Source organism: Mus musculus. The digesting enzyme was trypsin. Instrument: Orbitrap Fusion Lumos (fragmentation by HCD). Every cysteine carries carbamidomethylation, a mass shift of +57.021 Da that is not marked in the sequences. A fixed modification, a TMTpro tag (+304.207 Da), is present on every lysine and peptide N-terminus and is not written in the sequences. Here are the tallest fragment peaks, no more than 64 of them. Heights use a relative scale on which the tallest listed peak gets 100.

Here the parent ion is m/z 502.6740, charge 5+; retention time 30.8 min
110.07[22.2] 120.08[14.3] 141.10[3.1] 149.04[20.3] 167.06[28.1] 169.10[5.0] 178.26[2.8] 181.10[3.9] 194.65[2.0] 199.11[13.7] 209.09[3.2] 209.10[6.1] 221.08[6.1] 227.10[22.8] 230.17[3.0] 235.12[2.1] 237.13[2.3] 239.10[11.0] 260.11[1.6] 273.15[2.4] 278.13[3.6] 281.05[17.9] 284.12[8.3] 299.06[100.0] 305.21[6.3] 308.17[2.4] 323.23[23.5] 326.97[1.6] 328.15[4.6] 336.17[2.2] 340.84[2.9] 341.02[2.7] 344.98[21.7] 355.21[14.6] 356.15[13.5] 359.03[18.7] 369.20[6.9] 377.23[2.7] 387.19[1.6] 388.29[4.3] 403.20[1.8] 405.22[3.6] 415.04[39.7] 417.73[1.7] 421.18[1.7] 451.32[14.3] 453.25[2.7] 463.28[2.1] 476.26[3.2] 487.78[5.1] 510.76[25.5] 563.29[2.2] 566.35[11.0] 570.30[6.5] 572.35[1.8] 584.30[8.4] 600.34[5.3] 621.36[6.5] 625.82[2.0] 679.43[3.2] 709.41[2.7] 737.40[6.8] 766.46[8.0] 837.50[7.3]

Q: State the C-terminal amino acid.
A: K, that is, lysine.

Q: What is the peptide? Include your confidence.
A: ASHHPADFTPAVHASLDK
Match confidence: 0.99
Also possible: none in contention

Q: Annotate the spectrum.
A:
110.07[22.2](H immonium) 120.08[14.3](F immonium) 141.10[3.1](?) 149.04[20.3](?) 167.06[28.1](?) 169.10[5.0](?) 178.26[2.8](?) 181.10[3.9](?) 194.65[2.0](?) 199.11[13.7](?) 209.09[3.2](?) 209.10[6.1](?) 221.08[6.1](?) 227.10[22.8](?) 230.17[3.0](?) 235.12[2.1](?) 237.13[2.3](?) 239.10[11.0](?) 260.11[1.6](?) 273.15[2.4](?) 278.13[3.6](?) 281.05[17.9](?) 284.12[8.3](internal PAD) 299.06[100.0](?) 305.21[6.3](whole tag) 308.17[2.4](internal AVH) 323.23[23.5](?) 326.97[1.6](?) 328.15[4.6](?) 336.17[2.2](?) 340.84[2.9](b7^3+) 341.02[2.7](?) 344.98[21.7](?) 355.21[14.6](?) 356.15[13.5](?) 359.03[18.7](?) 369.20[6.9](b4^2+) 377.23[2.7](?) 387.19[1.6](internal ASLD) 388.29[4.3](?) 403.20[1.8](?) 405.22[3.6](internal PAVH) 415.04[39.7](?) 417.73[1.7](b5^2+) 421.18[1.7](internal HPAD) 451.32[14.3](y1) 453.25[2.7](b6^2+) 463.28[2.1](b2) 476.26[3.2](internal PAVHA) 487.78[5.1](y6^2+) 510.76[25.5](b7^2+) 563.29[2.2](internal PAVHAS) 566.35[11.0](y2) 570.30[6.5](?) 572.35[1.8](a3) 584.30[8.4](b8^2+) 600.34[5.3](b3) 621.36[6.5](y9^2+) 625.82[2.0](b9-18^2+) 679.43[3.2](y3) 709.41[2.7](a4) 737.40[6.8](b4) 766.46[8.0](y4) 837.50[7.3](y5)

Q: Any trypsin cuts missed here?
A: None present.

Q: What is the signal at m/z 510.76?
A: The signal at m/z 510.76 is annotated b7^2+: the first 7 residues (ASHHPAD), charge 2+.

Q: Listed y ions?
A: y1, y2, y3, y4, y5, y6 and y9.

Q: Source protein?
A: Hemoglobin subunit alpha (Hba, P01942), residues 111 to 128; the same sequence is also encoded elsewhere (other genes: 5).